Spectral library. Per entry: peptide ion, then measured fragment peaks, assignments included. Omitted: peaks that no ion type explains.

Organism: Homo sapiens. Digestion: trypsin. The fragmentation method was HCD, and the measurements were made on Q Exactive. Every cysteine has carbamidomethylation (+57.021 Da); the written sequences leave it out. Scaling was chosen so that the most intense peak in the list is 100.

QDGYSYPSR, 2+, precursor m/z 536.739
<mz>101.07</mz><i>12</i> [a1]
<mz>136.08</mz><i>93</i> [Imm-Y]
<mz>175.12</mz><i>26</i> [y1]
<mz>216.10</mz><i>7</i> [a2]
<mz>226.08</mz><i>17</i> [b2-H2O]
<mz>227.07</mz><i>14</i> [b2-NH3]
<mz>244.09</mz><i>12</i> [b2]
<mz>262.15</mz><i>5</i> [y2]
<mz>283.11</mz><i>8</i> [b3-H2O]
<mz>301.11</mz><i>8</i> [b3]
<mz>341.19</mz><i>5</i> [y3-H2O]
<mz>342.18</mz><i>19</i> [y3-NH3]
<mz>359.20</mz><i>77</i> [y3]
<mz>522.27</mz><i>38</i> [y4]
<mz>527.73</mz><i>35</i> [precursor-H2O^2+]
<mz>534.18</mz><i>9</i> [b5-NH3]
<mz>591.28</mz><i>6</i> [y5-H2O]
<mz>609.30</mz><i>100</i> [y5]
<mz>696.27</mz><i>4</i> [b6-H2O]
<mz>772.37</mz><i>12</i> [y6]
<mz>829.38</mz><i>57</i> [y7]
<mz>944.41</mz><i>25</i> [y8]
Confidence: high, 99%